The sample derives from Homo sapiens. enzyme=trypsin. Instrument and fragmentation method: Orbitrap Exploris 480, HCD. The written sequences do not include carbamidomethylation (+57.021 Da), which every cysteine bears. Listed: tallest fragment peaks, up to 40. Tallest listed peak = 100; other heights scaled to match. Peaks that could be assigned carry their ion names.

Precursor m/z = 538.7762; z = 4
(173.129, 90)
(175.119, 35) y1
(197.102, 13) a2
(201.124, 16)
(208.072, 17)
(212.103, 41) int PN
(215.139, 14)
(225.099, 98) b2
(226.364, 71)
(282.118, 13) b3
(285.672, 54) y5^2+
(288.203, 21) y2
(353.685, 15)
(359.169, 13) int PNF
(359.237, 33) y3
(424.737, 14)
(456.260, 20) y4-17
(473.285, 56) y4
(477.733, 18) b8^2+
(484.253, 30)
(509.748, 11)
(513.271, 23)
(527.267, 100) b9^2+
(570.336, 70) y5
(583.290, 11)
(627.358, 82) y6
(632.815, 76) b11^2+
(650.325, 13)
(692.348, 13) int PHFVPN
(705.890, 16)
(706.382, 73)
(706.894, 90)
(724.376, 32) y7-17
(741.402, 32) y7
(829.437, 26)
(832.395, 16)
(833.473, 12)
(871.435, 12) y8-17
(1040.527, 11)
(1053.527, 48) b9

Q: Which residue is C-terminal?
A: Arginine, R.

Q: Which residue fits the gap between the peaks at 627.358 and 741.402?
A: A difference of 114.044 is observed; it matches asparagine (N), residue mass 114.043.

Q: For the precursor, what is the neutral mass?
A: 2151.076 Da, found by subtracting 1.00728 from the m/z and multiplying the difference by 4.

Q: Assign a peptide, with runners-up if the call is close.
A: SHGYKPHFVPNFNGPNAIR
P(correct): 0.99

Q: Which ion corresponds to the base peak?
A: It is b9^2+ at m/z 527.267: the first 9 residues (SHGYKPHFV), charge 2+.